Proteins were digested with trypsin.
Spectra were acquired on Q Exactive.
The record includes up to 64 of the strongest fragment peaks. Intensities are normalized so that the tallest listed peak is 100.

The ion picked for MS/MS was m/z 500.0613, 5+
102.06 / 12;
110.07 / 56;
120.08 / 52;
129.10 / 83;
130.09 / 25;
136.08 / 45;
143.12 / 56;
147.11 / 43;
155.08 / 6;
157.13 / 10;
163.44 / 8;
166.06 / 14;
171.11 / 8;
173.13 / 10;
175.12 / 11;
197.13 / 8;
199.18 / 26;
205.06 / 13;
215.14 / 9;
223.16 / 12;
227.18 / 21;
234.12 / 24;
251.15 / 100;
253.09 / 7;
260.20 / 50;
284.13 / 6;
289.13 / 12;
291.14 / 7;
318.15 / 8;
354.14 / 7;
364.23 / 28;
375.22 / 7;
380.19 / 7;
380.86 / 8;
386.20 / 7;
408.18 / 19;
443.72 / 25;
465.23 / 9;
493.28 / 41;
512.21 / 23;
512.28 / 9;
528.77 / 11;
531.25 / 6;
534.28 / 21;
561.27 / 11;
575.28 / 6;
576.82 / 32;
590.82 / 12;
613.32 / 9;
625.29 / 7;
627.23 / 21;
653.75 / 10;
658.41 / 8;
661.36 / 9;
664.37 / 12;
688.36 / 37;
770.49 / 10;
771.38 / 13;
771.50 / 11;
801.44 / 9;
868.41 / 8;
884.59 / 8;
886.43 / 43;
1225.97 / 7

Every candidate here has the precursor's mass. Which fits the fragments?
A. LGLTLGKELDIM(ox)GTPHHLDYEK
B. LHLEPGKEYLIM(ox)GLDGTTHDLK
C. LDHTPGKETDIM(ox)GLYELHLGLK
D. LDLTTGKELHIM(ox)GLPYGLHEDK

(B)

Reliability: confident, 99%
Explained peaks: E immonium (102.06), H immonium (110.07), y_1-H2O (129.10), y_1-NH3 (130.09), Y immonium (136.08), internal-GL-CO (143.12), y_1 (147.11), internal-PG (155.08), internal-GL (171.11), internal-LI-CO (199.18), internal-M(ox)G (205.06), a_2 (223.16), internal-LI (227.18), b_2 (251.15), internal-HD (253.09), y_2 (260.20), internal-EPG (284.13), internal-IM(ox)G (318.15), internal-THD (354.14), b_3 (364.23), y_3 (375.22), y_7 2+ (386.20), y_8 2+ (443.72), b_4 (493.28), y_4 (512.28), y_10 2+ (528.77), b_9 2+ (534.28), internal-PGKEY (575.28), b_10 2+ (590.82), y_5 (613.32), internal-PGKEYL (688.36), y_8-H2O (868.41), y_8 (886.43)